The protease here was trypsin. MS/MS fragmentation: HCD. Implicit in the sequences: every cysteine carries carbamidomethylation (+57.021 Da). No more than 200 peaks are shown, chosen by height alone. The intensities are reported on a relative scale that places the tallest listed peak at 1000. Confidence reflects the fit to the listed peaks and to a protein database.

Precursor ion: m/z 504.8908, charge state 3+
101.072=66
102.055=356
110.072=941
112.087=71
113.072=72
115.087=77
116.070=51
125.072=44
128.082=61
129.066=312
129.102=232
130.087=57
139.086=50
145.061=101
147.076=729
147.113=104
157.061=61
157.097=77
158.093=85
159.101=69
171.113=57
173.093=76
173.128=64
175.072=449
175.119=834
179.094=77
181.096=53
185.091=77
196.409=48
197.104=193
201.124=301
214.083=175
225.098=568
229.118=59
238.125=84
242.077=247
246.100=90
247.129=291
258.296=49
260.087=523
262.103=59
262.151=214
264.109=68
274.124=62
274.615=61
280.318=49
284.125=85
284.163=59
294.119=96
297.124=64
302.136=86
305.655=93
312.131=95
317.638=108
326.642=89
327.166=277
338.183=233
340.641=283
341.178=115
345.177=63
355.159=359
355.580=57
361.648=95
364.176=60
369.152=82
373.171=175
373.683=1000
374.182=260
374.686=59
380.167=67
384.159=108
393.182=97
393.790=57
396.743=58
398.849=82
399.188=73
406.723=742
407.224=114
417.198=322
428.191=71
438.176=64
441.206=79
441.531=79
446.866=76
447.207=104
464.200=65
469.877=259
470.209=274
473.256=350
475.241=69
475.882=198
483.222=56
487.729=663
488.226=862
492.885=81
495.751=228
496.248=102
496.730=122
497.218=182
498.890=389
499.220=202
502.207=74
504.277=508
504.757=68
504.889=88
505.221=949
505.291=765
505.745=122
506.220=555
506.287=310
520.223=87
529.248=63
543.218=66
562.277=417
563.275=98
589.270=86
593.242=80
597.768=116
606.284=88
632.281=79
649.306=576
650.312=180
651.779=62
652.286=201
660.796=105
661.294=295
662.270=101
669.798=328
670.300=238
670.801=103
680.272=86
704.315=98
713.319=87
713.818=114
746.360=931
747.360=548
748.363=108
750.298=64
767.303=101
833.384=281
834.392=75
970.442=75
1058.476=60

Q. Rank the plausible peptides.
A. SSGSHSHSPSSHYR (prob. 99%)

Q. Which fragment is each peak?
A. y(6)++ at 373.683; H immonium at 110.072; y(6)+ at 746.360; y(1)+ at 175.119; a(2)+ at 147.076; y(5)+ at 649.306; internal-SH at 225.098; y(6)+ isotope at 747.360; b(2)+ at 175.072; y(4)+ at 562.277; p-H2O+++ at 498.890; y(12)++ at 669.798; y(7)++ at 417.198; y(12)-NH3++ at 661.294; b(7)++ at 340.641; y(7)+ at 833.384; y(6)++ isotope at 374.182; y(12)++ isotope at 670.300; y(2)+ at 338.183; p-H2O+++ isotope at 499.220; y(13)+++ at 475.882; internal-SH-CO at 197.104; y(5)+ isotope at 650.312; b(3)-H2O+ at 214.083; y(10)++ at 597.768; y(13)++ isotope at 713.818; b(8)++ at 384.159; y(6)+ 2nd isotope at 748.363; y(12)-H2O++ at 660.796; y(12)++ 2nd isotope at 670.801; internal-SG at 145.061; b(8)+ at 767.303; b(7)-H2O+ at 662.270; y(13)-H2O++ at 704.315; internal-SHS-H2O at 294.119; internal-SHS at 312.131; p+++ at 504.889; y(13)++ at 713.319; y(10)-NH3++ at 589.270; b(7)+ at 680.272; y(1)-NH3+ at 158.093; y(3)++ at 238.125; internal-SGSH at 369.152; y(5)-NH3+ at 632.281; internal-SP-CO at 157.097; internal-SP at 185.091; y(8)+ at 970.442; y(7)+ isotope at 834.392; R-NH3 immonium at 112.087; y(3)+ at 475.241; b(6)+ at 543.218; b(5)-H2O+ at 438.176; y(9)++ at 529.248; b(2)-H2O+ at 157.061; y(6)++ 2nd isotope at 374.686